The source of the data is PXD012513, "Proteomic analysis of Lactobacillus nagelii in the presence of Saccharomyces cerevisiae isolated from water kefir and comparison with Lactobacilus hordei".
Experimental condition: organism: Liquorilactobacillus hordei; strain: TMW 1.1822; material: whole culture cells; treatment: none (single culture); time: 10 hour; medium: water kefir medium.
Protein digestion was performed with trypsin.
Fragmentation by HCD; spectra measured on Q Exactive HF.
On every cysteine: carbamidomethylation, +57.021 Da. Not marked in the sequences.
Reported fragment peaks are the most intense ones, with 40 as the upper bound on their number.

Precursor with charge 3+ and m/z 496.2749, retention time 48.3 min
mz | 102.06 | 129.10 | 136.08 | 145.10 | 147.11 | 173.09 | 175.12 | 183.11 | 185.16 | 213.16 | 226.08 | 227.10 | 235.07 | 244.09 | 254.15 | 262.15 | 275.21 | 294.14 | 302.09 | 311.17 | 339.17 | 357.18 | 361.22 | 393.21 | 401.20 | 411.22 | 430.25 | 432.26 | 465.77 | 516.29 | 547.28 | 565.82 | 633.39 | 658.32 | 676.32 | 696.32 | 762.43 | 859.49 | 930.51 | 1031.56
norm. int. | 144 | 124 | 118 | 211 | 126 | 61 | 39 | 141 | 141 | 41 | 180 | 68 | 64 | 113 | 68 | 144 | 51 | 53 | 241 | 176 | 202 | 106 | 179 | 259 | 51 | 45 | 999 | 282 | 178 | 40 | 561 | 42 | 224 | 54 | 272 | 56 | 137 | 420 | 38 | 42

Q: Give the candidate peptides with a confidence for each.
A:
* ENLVTAPEGTSLKK [very high]

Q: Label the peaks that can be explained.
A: 430.25 y(8)++, 859.49 y(8), 633.39 y(6), 145.10 internal TA-CO, 339.17 b(3)-H2O, 226.08 b(2)-H2O, 465.77 y(9)++, 102.06 a(1), 185.16 internal LV-CO, 762.43 y(7), 147.11 y(1), 129.10 y(1)-H2O, 244.09 b(2), 357.18 b(3), 227.10 internal PE, 173.09 internal TA, 275.21 y(2), 565.82 y(11)++, 1031.56 y(10), 213.16 internal LV, 516.29 y(10)++, 930.51 y(9)